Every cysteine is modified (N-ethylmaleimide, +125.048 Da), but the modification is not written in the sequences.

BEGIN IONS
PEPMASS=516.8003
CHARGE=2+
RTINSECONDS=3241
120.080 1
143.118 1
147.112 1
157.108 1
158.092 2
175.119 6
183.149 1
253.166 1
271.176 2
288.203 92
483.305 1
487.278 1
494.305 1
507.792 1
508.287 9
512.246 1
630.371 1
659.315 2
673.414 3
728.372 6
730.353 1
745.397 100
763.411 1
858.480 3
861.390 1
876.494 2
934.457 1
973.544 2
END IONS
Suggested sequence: RINVFDLR [0.99]
Mods: none | Mass error: -1.5 ppm | Intensity explained: 93% | Cleavages seen: 6 of 7 | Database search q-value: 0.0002 | Observed mass: 1031.586 Da
Matched peaks: 175.119: y1 +R, 288.203: y2 +L, 763.411: y6, 876.494: y7 +I, 483.305: b4, 630.371: b5 +F, 745.397: b6 +D, 858.480: b7 +L, 157.108: y1-H2O, 158.092: y1-NH3, 271.176: y2-NH3, 253.166: b2-NH3, 728.372: b6-NH3, 507.792: parent-H2O(2+), 508.287: parent-NH3(2+), 120.080: Imm-F

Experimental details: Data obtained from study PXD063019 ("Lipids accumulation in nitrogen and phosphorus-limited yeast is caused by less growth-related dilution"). The study's record names Yarrowia lipolytica and Rhodotorula toruloides. Experimental condition: strain: IFO0880; material: cells; method: label-free data-dependent acquisition, Orbitrap Fusion Lumos. enzyme=trypsin. Fragmentation was carried out by HCD.